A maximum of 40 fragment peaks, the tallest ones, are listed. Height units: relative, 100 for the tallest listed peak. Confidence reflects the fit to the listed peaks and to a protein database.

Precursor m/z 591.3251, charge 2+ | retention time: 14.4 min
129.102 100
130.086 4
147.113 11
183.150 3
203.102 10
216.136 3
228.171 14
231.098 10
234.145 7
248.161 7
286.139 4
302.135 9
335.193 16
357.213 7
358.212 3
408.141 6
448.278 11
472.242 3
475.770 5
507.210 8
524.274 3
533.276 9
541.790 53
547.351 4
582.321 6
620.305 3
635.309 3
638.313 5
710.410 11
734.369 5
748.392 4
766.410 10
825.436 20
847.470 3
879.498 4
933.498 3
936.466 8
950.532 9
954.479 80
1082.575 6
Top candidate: VKEDYVITSK, high
PTMs: none
Molecular formula: C53H88N12O18
Monoisotopic mass: 1180.6340 Da
Precursor mass error: +1.4 ppm
Explained intensity: 80%
Bond coverage: 9 of 9
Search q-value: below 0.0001
Protein match: Tyrosine--tRNA ligase (tyrS, F0RE61)
Location: 399-408
Order taken from the database: none
Ion assignments: y1-18 = 129.102, y1-17 = 130.086, y1 = 147.113, y2-18 = 216.136, b2 = 228.171, y2 = 234.145, y3 = 335.193, b3 = 357.213, int. EDY = 408.141, y4 = 448.278, b4 = 472.242, int. EDYV = 507.210, y9-17^2+ = 533.276, y9^2+ = 541.790, y5 = 547.351, precursor-18^2+ = 582.321, b5 = 635.309, y6 = 710.410, b6 = 734.369, y7 = 825.436, y8-18 = 936.466, y8 = 954.479, y9 = 1082.575

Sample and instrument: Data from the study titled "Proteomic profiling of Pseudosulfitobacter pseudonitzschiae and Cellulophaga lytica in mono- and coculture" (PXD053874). The study's record names Cellulophaga lytica and Pseudosulfitobacter pseudonitzschiae. Conditions of this sample: material: cells from agar colonies; medium: RMAR agar (1.2% agar). Proteolysis was carried out with trypsin. Data were collected with HCD fragmentation on Orbitrap Exploris 480.